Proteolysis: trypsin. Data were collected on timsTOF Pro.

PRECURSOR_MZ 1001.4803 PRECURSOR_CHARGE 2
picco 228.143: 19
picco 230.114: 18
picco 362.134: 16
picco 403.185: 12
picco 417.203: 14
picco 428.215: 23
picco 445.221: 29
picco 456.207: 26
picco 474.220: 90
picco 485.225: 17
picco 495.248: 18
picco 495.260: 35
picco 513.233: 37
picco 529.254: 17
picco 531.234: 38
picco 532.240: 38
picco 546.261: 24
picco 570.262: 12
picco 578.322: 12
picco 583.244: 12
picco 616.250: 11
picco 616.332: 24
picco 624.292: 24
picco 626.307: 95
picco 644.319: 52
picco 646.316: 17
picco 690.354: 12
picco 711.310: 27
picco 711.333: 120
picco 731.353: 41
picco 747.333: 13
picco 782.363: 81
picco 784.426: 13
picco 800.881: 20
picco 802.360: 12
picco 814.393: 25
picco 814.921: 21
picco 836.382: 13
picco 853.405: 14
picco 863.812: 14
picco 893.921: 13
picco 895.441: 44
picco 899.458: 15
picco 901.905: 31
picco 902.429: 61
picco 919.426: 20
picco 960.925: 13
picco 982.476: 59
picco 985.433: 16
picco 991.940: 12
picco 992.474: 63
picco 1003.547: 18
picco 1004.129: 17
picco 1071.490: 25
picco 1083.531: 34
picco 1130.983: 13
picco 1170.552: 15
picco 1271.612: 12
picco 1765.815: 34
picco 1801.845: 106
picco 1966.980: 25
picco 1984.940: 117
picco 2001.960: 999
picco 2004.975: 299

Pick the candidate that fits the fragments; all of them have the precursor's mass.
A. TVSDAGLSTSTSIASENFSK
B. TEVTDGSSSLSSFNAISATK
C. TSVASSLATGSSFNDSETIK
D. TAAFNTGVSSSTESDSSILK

TVSDAGLSTSTSIASENFSK, candidate A. b and y ions that find a matching peak: 16 for A, 0 for B, 0 for C and 0 for D.

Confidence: 99%
Peak annotations: b4 403.19 | b5-H2O 456.21 | b5 474.22 | y4 495.26 | b6-H2O 513.23 | b6 531.23 | y5 624.29 | b7-H2O 626.31 | b7 644.32 | y6 711.33 | b8 731.35 | y7 782.36 | b9-H2O 814.39 | y8 895.44 | b10 919.43 | y9 982.48 | precursor-H2O++ 992.47 | y10 1083.53 | y11 1170.55 | y12 1271.61 | y18 1801.85 | precursor 2001.96